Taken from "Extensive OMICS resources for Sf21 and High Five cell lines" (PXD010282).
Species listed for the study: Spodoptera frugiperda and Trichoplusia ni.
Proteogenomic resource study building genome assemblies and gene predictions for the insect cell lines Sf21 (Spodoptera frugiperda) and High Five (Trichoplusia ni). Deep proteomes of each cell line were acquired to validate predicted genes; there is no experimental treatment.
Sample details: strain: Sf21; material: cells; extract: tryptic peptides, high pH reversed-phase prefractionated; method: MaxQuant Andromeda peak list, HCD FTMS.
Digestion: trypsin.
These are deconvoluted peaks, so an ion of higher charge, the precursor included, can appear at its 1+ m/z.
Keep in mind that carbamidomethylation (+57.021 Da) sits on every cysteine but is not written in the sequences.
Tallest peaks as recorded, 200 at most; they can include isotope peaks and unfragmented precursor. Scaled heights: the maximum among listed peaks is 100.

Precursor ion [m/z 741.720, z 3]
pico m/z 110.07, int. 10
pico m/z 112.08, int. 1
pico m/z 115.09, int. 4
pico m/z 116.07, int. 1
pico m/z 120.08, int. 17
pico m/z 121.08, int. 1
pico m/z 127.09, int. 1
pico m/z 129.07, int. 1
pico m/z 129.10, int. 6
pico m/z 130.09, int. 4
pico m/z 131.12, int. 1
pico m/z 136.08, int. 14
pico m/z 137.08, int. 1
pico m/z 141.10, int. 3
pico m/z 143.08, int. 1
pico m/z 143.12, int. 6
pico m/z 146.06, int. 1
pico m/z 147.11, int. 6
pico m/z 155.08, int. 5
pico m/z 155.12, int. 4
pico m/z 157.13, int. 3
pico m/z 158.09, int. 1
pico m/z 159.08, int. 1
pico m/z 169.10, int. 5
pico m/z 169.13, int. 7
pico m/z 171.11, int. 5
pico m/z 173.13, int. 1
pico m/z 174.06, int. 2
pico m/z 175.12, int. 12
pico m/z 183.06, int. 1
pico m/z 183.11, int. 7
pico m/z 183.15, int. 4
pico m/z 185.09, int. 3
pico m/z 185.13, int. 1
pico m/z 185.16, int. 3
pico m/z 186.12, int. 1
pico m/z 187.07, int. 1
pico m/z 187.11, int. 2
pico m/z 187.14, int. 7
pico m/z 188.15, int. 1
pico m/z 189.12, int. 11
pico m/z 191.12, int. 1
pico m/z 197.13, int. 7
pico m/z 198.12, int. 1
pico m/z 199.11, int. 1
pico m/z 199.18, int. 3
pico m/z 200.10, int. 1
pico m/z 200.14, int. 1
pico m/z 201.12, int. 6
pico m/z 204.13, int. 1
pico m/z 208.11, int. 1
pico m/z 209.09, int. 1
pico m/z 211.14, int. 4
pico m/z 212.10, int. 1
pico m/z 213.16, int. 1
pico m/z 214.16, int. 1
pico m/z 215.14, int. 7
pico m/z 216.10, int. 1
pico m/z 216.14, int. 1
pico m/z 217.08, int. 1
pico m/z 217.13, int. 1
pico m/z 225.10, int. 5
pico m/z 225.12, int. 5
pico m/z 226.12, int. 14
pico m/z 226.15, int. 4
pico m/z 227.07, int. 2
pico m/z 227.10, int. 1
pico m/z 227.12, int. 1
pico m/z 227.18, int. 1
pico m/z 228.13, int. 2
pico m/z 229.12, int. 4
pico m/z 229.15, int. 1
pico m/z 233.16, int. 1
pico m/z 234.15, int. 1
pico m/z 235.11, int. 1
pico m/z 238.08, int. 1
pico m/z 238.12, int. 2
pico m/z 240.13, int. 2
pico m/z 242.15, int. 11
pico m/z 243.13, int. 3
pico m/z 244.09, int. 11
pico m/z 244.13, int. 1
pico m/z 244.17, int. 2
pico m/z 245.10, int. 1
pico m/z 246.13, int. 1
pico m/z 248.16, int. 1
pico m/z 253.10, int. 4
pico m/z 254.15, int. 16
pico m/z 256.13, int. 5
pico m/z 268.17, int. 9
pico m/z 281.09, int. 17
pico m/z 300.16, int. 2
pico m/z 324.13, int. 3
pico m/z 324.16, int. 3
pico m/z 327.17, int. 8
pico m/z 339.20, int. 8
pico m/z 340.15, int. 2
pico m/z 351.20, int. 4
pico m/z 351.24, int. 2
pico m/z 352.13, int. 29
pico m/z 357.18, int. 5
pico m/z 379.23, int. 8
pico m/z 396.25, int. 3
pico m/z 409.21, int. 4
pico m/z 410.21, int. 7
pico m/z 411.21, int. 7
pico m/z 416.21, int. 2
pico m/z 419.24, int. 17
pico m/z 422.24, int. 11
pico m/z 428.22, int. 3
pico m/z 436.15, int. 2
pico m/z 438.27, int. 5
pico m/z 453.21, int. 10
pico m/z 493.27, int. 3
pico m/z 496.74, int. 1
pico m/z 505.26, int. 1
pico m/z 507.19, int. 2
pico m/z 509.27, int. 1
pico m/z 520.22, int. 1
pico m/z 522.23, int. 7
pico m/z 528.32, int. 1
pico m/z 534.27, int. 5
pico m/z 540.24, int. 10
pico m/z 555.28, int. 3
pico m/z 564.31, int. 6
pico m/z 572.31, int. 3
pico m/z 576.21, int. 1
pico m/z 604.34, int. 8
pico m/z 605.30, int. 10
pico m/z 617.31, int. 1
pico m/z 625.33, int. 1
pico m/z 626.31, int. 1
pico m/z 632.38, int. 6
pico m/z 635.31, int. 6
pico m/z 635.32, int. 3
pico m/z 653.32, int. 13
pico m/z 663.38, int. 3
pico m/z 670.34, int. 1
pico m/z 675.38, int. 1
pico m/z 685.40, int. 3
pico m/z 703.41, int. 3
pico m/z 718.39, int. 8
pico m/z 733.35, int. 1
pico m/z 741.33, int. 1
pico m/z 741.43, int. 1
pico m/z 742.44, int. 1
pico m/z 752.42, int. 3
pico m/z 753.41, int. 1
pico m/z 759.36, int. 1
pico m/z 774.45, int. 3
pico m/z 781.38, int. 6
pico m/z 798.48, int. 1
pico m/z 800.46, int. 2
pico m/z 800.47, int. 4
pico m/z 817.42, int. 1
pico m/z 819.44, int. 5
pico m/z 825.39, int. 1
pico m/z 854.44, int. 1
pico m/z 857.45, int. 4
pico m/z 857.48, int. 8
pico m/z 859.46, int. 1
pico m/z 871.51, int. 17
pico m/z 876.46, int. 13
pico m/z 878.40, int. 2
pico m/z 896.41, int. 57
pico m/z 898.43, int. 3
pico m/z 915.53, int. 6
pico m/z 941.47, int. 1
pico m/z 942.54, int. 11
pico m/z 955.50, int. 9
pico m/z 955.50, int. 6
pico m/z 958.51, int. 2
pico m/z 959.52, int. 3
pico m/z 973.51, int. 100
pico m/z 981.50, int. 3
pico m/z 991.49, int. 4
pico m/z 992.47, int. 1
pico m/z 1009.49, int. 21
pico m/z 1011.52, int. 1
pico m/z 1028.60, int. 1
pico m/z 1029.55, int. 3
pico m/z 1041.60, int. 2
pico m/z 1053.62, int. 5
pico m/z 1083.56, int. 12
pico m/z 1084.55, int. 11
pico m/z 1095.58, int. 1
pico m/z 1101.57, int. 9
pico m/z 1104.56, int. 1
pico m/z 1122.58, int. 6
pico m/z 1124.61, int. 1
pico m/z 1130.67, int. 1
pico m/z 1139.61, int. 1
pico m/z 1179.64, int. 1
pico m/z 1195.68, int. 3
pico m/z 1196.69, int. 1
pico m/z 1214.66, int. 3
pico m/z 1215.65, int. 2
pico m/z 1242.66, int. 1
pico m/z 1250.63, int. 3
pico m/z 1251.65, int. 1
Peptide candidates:
1. HSEVSLQDLLQPGTLADLMR (secure, 99%)
Modified residues: none | Chemical formula: C95H159N27O32S | Share of listed intensity explained: 53% | Cleavages seen: 16 of 19 | Residues whose order the peaks leave open: H1-S2, E3-V4, L18-M19
Ion assignments: immonium H 110.07 | internal-PG-CO 127.09 | internal-PG 155.08 | internal-LA-CO 157.13 | y1-NH3 158.09 | internal-GT 159.08 | internal-VS-H2O 169.10 | internal-SL-CO 173.13 | y1 175.12 | internal-SL-H2O 183.11 | internal-LA 185.13 | internal-AD 187.07 | internal-VS 187.11 | internal-TL-CO 187.14 | internal-TL-CO iso1 188.15 | internal-TL-H2O 197.13 | internal-QP-CO 198.12 | internal-LL-CO 199.18 | internal-SL 201.12 | internal-LQ-CO 214.16 | internal-TL 215.14 | internal-QD-CO 216.10 | internal-TL iso1 216.14 | internal-SE 217.08 | b2 225.10 | internal-QP 226.12 | internal-LL 227.18 | internal-EV 229.12 | internal-PGT-H2O 238.12 | internal-LQ 242.15 | internal-QD 244.09 | internal-QD iso1 245.10 | internal-PGT 256.13 | internal-LAD 300.16 | b6++ 327.17 | internal-LQP 339.20 | internal-LQD 357.18 | y3 419.24 | b4 453.21 | b9-NH3++ 496.74 | b9++ 505.26 | b5-H2O 522.23 | y4 534.27 | b5 540.24 | internal-PGTLAD 555.28 | y5 605.30 | b11-NH3++ 617.31 | b6-H2O 635.32 | b6 653.32 | y6 718.39 | b7 781.38 | y7 819.44 | y8 876.46 | b8-H2O 878.40 | b8 896.41 | y9-H2O 955.50 | y9 973.51 | a9 981.50 | b9-H2O 991.49 | b9-NH3 992.47 | b9 1009.49 | y10-H2O 1083.56 | y10-NH3 1084.55 | y10 1101.57 | b10-H2O 1104.56 | b10 1122.58 | y11 1214.66 | b11 1250.63